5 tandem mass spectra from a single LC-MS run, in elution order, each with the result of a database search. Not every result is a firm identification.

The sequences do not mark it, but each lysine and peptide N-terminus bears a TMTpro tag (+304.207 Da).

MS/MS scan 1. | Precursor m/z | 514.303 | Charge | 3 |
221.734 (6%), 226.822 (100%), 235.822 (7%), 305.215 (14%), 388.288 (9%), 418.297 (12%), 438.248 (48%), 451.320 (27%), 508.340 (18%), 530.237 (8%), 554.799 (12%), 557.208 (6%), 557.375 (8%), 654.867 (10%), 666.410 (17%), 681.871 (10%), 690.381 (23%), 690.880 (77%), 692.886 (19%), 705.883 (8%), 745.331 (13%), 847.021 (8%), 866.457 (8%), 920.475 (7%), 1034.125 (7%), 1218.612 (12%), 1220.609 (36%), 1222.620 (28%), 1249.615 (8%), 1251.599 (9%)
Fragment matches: no assignments
Top candidate: no confident match
Measured neutral mass: 1539.887 Da

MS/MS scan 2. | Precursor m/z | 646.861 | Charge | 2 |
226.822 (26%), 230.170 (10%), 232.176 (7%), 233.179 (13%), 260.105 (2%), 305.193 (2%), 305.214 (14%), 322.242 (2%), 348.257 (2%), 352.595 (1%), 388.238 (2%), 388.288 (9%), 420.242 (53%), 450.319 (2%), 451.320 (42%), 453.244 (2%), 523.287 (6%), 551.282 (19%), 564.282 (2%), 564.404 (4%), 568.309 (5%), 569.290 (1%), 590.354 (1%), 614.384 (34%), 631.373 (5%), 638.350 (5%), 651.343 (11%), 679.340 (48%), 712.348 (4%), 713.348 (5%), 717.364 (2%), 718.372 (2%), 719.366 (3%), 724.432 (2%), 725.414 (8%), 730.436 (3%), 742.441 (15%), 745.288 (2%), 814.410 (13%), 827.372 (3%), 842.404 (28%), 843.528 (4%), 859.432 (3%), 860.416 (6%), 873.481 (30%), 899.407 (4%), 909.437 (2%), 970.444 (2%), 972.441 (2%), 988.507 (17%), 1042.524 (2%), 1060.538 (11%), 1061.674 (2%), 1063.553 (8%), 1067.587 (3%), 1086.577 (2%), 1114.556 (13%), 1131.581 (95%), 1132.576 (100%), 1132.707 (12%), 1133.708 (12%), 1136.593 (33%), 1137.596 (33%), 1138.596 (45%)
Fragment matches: no assignments
Top candidate: none found
Measured neutral mass: 1291.707 Da

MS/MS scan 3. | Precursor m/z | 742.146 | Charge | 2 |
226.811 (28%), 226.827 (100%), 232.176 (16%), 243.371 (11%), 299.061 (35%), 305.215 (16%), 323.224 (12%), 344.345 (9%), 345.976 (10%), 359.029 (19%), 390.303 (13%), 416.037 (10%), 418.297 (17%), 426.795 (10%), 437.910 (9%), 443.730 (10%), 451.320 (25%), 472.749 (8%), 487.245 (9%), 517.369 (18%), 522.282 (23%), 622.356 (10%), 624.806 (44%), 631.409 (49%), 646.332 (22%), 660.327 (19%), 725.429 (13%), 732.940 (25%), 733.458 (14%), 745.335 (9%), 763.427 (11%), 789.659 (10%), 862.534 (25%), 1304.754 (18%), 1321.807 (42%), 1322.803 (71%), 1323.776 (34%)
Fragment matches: no assignments
Top candidate: no peptide assigned
Measured neutral mass: 1482.277 Da

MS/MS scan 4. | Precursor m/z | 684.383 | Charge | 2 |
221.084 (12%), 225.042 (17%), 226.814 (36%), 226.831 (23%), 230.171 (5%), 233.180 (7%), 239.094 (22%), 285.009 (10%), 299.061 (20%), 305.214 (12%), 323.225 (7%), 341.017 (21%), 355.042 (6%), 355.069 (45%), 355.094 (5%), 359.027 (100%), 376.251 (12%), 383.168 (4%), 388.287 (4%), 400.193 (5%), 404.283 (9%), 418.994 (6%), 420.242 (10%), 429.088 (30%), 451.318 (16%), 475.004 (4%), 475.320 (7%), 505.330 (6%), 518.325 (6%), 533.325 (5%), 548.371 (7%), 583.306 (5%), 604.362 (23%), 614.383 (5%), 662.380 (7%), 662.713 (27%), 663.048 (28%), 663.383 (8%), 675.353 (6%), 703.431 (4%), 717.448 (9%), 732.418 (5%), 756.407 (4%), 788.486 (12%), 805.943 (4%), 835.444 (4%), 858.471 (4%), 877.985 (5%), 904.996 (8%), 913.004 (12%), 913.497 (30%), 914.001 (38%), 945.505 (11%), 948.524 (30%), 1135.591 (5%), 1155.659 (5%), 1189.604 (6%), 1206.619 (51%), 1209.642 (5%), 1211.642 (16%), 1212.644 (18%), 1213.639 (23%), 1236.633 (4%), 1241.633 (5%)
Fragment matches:
cleaved tag 305.214
y3-NH3 400.193
b1 420.242
a2 505.330
b2 533.325
b3 604.362
b4 717.448
b5 788.486
y7 835.444
y8 948.524
Top candidate: DIAIAYNQR - 0.75
Measured neutral mass: 1366.751 Da

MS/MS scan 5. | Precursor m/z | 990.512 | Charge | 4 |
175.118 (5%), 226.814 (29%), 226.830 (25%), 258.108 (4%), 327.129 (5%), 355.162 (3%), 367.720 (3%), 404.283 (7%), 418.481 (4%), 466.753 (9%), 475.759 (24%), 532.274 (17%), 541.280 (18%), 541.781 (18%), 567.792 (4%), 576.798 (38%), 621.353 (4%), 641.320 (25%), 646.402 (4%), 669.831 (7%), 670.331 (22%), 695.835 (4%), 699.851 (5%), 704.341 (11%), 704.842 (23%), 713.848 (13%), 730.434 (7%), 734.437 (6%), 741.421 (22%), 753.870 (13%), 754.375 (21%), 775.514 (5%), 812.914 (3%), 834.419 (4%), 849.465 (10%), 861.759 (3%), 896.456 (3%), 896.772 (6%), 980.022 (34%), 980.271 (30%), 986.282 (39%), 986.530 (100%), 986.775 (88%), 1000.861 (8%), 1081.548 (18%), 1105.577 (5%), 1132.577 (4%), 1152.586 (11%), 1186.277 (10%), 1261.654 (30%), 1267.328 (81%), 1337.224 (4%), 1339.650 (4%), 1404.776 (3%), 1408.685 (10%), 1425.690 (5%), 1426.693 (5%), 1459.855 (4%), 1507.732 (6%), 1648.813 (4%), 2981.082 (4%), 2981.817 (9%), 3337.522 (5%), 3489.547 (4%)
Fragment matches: no assignments
Top candidate: no confident match
Measured neutral mass: 3958.019 Da

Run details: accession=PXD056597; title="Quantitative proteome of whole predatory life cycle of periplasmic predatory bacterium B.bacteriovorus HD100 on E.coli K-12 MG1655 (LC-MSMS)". Origin (species): Bdellovibrio bacteriovorus HD100. Conditions of this sample: strain: HD100 and K-12 MG1655; material: cell pellet; genotype: wild type; medium: Ca/HEPES buffer. The enzyme used for digestion was trypsin. For these measurements the instrument was Orbitrap Fusion Lumos.